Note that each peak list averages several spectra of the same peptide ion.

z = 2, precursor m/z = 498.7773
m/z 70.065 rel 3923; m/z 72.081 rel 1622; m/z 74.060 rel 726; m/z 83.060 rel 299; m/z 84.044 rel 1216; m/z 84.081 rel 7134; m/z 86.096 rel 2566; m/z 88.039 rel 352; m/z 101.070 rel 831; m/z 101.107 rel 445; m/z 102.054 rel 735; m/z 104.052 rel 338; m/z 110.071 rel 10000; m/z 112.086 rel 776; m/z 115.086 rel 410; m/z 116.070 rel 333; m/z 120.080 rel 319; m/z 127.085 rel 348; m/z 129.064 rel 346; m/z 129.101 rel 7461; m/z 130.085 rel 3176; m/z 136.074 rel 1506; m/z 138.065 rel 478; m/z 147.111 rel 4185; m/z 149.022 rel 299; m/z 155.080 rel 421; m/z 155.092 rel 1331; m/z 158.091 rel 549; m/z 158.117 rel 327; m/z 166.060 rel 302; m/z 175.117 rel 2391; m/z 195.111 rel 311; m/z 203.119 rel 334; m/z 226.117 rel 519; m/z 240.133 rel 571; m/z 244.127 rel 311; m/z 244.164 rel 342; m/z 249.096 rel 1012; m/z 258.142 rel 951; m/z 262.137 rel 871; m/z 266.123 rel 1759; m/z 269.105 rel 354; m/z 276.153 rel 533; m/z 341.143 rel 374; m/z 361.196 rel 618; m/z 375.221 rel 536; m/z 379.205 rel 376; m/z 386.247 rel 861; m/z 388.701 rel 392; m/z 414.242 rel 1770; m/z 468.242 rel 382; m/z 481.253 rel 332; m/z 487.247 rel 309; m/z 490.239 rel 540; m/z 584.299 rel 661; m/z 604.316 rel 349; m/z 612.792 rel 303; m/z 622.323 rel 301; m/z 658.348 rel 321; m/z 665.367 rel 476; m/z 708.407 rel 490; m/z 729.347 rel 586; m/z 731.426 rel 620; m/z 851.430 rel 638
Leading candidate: HQLKDVEK
Match confidence: firm, 99%
Could also be: nothing close
Calculated monoisotopic mass: 995.5400 Da; Intensity explained: 63%; Bond coverage: 5 of 7; Protein match: Plasma protease C1 inhibitor (Serping1, P97290); Location: 369-376
What each peak is: imm. H (110.071), y1-H2O (129.101), imm. K-NH3 (84.081), y1 (147.111), y1-NH3 (130.085), imm. L/I (86.096), b2 (266.123), imm. V (72.081), imm. E-H2O (84.044), b2-NH3 (249.096), y2-H2O (258.142), imm. Q (101.070), imm. E (102.054), y6 (731.426), b6++ (361.196), y3 (375.221), y2 (276.153), imm. K (101.107), b3 (379.205), imm. D (88.039), b5-H2O (604.316), b5 (622.323)

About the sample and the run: Origin (species): Mus musculus. These are HCD spectra.